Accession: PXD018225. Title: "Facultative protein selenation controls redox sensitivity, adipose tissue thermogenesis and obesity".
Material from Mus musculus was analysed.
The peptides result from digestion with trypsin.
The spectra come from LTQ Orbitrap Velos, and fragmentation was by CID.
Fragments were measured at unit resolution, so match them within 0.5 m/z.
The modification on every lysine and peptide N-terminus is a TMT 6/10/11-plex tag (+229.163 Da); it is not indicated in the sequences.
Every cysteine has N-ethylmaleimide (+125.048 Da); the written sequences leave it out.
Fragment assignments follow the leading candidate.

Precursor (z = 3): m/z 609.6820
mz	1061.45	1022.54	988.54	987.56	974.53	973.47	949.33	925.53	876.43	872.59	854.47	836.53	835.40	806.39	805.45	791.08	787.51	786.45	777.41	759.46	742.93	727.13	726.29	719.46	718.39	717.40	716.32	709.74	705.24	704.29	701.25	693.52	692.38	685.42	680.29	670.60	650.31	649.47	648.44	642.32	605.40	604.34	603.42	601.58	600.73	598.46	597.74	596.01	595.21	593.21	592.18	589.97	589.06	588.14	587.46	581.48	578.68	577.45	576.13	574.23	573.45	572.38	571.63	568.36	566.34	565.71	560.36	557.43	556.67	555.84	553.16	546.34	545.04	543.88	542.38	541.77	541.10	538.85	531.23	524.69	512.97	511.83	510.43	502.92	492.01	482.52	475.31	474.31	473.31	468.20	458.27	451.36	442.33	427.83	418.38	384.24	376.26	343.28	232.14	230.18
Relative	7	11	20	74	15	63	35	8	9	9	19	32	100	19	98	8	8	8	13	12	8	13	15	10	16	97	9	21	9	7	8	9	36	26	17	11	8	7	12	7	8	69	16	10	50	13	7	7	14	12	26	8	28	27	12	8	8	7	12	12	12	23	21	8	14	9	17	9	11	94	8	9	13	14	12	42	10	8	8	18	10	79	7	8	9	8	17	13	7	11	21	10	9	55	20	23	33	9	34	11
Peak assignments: 376.26 [y1 +K], 604.34 [y2 +C], 717.40 [y3 +L], 854.47 [y4 +H], 427.83 [y4^2], 925.53 [y5 +A], 1022.54 [y6 +P], 511.83 [y6^2], 568.36 [y7^2 +L], 642.32 [y8^2 +F], 685.42 [y9^2 +S], 742.93 [y10^2 +D], 343.28 [b1 +L], 458.27 [b2 +D], 692.38 [b4 +SF], 805.45 [b5 +L], 973.47 [b7 +PA], 555.84 [b8^2 +H], 726.29 [b10^2 +LC], 605.40 [y2+i], 693.52 [b4+i], 718.39 [y3+i], 806.39 [b5+i], 974.53 [b7+i]
Rank 1: LDSFLPAHLCK (99%)
Modified residues: only the fixed ones; Share of listed intensity explained: 41%; Backbone bonds with an ion: 10 of 10; From protein: FERM domain-containing protein 8 (Frmd8, Q3UFK8); Residues: 197-207; Precursor neutral mass: 1826.024 Da; Order not shown by the fragments: none